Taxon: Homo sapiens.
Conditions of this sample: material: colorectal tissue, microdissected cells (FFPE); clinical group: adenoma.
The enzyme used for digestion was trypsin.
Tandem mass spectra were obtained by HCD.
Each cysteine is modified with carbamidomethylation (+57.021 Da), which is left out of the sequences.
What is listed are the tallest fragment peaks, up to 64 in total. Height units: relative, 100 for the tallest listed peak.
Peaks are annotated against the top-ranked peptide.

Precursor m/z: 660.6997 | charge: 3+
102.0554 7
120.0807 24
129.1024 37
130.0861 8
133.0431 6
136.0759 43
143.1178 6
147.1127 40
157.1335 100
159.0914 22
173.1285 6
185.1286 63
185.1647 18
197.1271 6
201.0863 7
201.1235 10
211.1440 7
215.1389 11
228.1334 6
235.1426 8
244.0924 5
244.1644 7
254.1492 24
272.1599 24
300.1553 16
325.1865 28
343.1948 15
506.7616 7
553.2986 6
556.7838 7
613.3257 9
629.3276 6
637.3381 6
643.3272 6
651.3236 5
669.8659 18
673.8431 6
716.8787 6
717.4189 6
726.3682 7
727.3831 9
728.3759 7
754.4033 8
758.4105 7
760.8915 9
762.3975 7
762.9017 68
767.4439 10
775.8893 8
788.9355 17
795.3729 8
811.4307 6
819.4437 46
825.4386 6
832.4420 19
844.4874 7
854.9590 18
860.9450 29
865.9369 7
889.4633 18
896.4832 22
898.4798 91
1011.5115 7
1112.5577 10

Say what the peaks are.
147.1127 y1 +K; 173.1285 y3++ +VV; 767.4439 y6 +HER; 896.4832 y7 +E; 1011.5115 y8 +N(+0.98); 1112.5577 y9 +T; 556.7838 y9++; 613.3257 y10++ +L; 669.8659 y11++ +L; 727.3831 y12++ +D; 762.9017 y13++ +A; 819.4437 y14++ +I; 854.9590 y15++ +A; 898.4798 y16++ +S; 185.1286 b2 +AL; 272.1599 b3 +S; 343.1948 b4 +A; 129.1024 y1-H2O; 130.0861 y1-NH3; 754.4033 y13-NH3++; 889.4633 y16-H2O++; 254.1492 b3-H2O; 325.1865 b4-H2O; 157.1335 a2; 244.1644 a3; 197.1271 int(LT-H2O); 201.1235 int(LS); 215.1389 int(LT); 300.1553 int(IAD); 102.0554 immonium E

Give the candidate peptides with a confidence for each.
ALSAIADLLTN(+0.98)EHERVVK
Confidence: 0.99